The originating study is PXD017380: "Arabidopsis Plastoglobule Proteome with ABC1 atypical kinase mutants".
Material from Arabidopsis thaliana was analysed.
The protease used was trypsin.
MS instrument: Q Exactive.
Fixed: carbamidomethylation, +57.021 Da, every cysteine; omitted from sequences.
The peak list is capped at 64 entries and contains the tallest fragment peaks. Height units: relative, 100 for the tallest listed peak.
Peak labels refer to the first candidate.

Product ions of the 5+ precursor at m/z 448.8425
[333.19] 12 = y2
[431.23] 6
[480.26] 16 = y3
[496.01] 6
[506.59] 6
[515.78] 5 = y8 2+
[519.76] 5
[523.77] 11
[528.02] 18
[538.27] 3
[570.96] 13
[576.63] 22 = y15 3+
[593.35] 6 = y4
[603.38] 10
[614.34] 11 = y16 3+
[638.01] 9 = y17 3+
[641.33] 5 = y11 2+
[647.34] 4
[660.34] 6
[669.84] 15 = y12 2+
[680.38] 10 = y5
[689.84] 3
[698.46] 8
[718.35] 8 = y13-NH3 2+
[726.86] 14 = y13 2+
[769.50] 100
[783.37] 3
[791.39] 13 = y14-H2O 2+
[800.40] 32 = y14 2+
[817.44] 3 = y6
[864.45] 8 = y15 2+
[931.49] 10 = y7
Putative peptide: LQSAIKFNGGGHVNHSIFWK
Chance of being right: 99%
Other candidates: n/a
Molecular formula: C104H154N30O26; Calculated mass: 2239.1651 Da; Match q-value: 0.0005; Neutral mass: 2239.176 Da; Order not shown by the fragments: L1-S3, G10-H12, W19-K20